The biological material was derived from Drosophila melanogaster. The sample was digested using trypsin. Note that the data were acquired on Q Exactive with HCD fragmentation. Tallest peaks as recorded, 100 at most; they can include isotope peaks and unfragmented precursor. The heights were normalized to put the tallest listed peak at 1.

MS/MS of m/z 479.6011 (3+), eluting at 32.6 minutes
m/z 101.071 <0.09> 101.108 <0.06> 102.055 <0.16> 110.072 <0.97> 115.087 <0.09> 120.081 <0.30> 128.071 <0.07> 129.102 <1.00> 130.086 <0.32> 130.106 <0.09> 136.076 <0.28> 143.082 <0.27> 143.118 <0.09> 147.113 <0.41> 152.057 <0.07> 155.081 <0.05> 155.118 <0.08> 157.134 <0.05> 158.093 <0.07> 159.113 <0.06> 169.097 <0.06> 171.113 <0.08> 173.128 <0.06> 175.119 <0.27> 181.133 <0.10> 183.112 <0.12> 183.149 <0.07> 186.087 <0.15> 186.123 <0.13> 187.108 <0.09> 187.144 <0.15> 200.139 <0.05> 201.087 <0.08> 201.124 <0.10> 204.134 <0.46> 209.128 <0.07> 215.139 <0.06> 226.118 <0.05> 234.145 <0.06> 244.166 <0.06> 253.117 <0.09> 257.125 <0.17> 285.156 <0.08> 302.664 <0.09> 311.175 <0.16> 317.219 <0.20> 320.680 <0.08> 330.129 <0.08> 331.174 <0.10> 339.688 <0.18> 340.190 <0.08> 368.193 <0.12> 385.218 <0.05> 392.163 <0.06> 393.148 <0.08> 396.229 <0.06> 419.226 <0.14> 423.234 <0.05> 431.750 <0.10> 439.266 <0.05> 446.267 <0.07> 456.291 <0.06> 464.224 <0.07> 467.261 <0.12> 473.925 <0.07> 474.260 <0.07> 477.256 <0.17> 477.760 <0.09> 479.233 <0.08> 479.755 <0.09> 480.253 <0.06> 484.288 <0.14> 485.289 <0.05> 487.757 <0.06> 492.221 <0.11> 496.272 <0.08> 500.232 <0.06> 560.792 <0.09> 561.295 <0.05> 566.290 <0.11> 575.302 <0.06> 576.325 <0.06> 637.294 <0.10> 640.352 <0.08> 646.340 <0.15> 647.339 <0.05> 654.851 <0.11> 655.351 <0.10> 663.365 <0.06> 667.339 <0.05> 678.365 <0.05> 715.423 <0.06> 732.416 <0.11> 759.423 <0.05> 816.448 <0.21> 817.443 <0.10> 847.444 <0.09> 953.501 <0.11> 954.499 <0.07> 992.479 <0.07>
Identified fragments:
101.108 a1
102.055 Imm-E
110.072 Imm-H
129.102 y1-H2O
130.086 y1-NH3
130.106 y1-H2O+i
143.118 internal AV-CO
147.113 y1
158.093 internal AN-CO
159.113 y3^2
171.113 internal AV
183.112 b2-NH3
186.087 internal AN
186.123 y2-H2O
187.108 y2-NH3
200.139 b2
201.087 internal AE
204.134 y2
257.125 internal ANA
285.156 internal NAV
302.664 b6-NH3^2
311.175 b6^2
317.219 y3
330.129 internal AEE
331.174 b7-NH3^2
339.688 b7^2
340.190 b7^2+i
368.193 b4-NH3
385.218 b4
396.229 b8^2
423.234 b9-NH3^2
431.750 b9^2
446.267 y4
456.291 a5
467.261 b5-NH3
473.925 precursor-NH3^3
474.260 precursor-NH3^3+i
477.256 y9^2
477.760 y9^2+i
484.288 b5
485.289 b5+i
487.757 b10-NH3^2
496.272 b10^2
560.792 b11^2
561.295 b11^2+i
575.302 y5
646.340 y6
647.339 y6+i
654.851 y13^2
655.351 y13^2+i
678.365 b7
759.423 y7
816.448 y8
953.501 y9
954.499 y9+i
Assignment: KANAVHGLAEEIGK
P(correct): 99%
Alternatives: n/a
Mods: none | Molecular formula: C62H105N19O20 | Calculated mass: 1435.7783 Da | Bonds covered: 12 of 13 | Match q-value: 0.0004 | From protein: Putative RNA-binding protein Alsin2 (Alsin2, Q9VVI1) | Position in protein: 127-140 | Cleavage: one end was not made by the enzyme | Order not fixed by the main ion series: N3-A4